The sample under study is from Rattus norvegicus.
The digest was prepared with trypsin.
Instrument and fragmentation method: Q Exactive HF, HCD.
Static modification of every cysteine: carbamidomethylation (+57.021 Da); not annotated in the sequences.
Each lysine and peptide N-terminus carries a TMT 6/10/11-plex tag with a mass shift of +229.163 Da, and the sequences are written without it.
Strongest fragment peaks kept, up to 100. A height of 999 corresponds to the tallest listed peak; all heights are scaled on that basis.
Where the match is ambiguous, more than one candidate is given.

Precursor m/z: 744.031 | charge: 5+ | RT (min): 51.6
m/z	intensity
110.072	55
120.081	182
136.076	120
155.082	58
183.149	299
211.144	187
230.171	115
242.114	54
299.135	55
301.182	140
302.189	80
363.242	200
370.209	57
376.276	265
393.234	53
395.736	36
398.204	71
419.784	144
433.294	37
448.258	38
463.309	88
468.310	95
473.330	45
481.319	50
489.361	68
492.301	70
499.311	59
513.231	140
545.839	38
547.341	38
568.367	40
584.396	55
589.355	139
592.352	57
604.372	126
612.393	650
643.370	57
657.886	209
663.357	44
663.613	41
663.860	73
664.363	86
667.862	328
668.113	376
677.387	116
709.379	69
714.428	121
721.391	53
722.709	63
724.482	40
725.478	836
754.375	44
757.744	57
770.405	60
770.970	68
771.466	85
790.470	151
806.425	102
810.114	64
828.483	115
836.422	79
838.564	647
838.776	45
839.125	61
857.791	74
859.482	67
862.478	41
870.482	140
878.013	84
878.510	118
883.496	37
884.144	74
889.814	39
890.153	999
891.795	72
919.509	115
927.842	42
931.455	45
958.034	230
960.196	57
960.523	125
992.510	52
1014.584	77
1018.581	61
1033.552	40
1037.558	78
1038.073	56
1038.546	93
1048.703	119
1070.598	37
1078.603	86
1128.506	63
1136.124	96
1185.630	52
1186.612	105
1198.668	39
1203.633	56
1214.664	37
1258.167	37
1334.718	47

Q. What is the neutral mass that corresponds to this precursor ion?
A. Neutral mass: 3715.119 Da; formula: (m/z − 1.00728) × 5.

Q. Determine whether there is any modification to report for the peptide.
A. Modifications to report: none.

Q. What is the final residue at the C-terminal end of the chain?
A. Lysine, K.

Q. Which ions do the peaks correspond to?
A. 376.276 -> y1, 604.372 -> y3, 481.319 -> y4++, 545.839 -> y5++, 589.355 -> y6++, 393.234 -> y6+++, 657.886 -> y7++, 714.428 -> y8++, 770.970 -> y9++, 828.483 -> y10++, 878.013 -> y11++, 958.034 -> y12++, 1014.584 -> y13++, 1078.603 -> y14++, 1136.124 -> y15++, 757.744 -> y15+++, 838.776 -> y18+++, 857.791 -> y19+++, 1334.718 -> y20++, 890.153 -> y20+++, 927.842 -> y21+++, 960.196 -> y22+++, 499.311 -> b3, 612.393 -> b4, 725.478 -> b5, 838.564 -> b6, 1048.703 -> b8, 1070.598 -> b26+++, 584.396 -> a4, 155.082 -> internal PG, 183.149 -> internal LP-CO, 211.144 -> internal LP, 242.114 -> internal PGS, 299.135 -> internal PGSG, 398.204 -> internal PGSGV, 513.231 -> internal PGSGVD, 110.072 -> H immonium, 230.171 -> intact tag, 771.466 -> y9++ iso1, 878.510 -> y11++ iso1, 960.523 -> y22+++ iso1

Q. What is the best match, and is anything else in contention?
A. APTIILPLPGSGVDQLCVDILHSEKPMK
How sure: near certain, 99%

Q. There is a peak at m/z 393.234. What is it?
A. m/z: 393.234 | Ion: y6+++ | Description: the last 6 residues (SEKPMK), charge 3+

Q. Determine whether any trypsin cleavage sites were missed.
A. Count: 0.